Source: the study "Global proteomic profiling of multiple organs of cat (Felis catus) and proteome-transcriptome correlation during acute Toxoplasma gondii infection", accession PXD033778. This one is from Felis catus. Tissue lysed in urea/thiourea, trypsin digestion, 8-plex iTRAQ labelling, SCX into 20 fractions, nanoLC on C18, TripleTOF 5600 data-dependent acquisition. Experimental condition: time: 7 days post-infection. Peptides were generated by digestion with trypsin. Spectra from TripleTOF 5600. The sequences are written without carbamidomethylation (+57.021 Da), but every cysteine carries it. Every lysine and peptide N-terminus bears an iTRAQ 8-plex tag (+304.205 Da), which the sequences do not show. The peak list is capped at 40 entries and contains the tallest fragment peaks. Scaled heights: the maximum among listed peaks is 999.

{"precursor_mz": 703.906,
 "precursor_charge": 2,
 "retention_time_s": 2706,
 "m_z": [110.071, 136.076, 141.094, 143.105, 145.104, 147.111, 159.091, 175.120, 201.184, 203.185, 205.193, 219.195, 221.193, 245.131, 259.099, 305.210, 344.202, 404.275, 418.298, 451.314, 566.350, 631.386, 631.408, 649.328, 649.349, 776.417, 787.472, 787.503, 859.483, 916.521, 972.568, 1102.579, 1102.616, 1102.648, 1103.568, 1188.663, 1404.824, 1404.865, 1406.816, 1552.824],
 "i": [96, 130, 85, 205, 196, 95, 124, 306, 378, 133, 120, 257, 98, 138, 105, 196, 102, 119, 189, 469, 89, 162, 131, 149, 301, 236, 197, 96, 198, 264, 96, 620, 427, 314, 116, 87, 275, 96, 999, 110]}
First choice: WEGVPFVLR - 99%
Chemical formula: C61[13C]7H103N16[15N]O15; Monoisotopic mass: 1405.8025 Da; Explained intensity: 21%; Backbone bonds with an ion: 4 of 8; Protein match: Glucose-6-phosphate 1-dehydrogenase (G6PD, A0ABI7VT67); Taxon: Felis catus; Measured neutral mass: 1405.797 Da
What each peak is: {"y1": 175.120, "a3": 649.349, "y8": 916.521, "b4": 776.417, "y7": 787.472, "intact tag": 305.210, "y5": 631.386, "imm. W": 159.091}